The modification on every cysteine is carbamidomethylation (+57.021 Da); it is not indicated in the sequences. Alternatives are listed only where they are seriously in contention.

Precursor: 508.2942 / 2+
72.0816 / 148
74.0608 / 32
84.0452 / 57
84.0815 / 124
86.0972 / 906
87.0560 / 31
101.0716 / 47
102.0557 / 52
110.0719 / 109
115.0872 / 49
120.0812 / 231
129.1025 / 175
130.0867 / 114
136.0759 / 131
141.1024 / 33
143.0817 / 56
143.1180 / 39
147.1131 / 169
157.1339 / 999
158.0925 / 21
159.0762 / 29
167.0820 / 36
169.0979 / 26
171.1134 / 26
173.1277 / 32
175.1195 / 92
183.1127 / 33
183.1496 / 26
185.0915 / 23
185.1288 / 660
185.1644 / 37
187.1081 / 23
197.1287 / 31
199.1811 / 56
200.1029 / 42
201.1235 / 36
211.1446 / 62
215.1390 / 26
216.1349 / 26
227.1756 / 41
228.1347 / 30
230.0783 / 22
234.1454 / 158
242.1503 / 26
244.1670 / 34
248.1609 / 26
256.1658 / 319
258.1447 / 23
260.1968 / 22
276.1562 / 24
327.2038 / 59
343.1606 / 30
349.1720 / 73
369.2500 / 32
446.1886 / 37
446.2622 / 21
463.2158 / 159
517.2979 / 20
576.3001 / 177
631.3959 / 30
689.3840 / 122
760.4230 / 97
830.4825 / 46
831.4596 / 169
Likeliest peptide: ALAALLNDSK
Confidence: 99%
Next best: nothing close
PTMs: none | Elemental formula: C44H78N12O15 | Monoisotopic mass: 1014.5710 Da | Error: +2.8 ppm | Intensity explained: 74% | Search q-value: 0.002 | Protein's organism: Caenorhabditis elegans | Measured neutral mass: 1014.574 Da | Order not fixed by the main ion series: A1-L2
Peak labels:
y1 147.1131
y2 234.1454
y3 349.1720
y4 463.2158
y5 576.3001
y6 689.3840
y7 760.4230
y8 831.4596
b2 185.1288
b3 256.1658
b4 327.2038
y1-H2O 129.1025
y1-NH3 130.0867
y2-H2O 216.1349
y4-NH3 446.1886
a2 157.1339
int(AA-CO) 115.0872
int(AA) 143.0817
int(LL-CO) 199.1811
int(LL) 227.1756
int(LN) 228.1347
int(ND) 230.0783
int(LND) 343.1606
int(LAAL) 369.2500
imm K-NH3 84.0815
imm L/I 86.0972
imm N 87.0560

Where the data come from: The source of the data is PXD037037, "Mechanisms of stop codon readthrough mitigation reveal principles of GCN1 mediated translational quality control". The study covers Caenorhabditis elegans and Homo sapiens. Digested with trypsin. Setup: Q Exactive HF, HCD.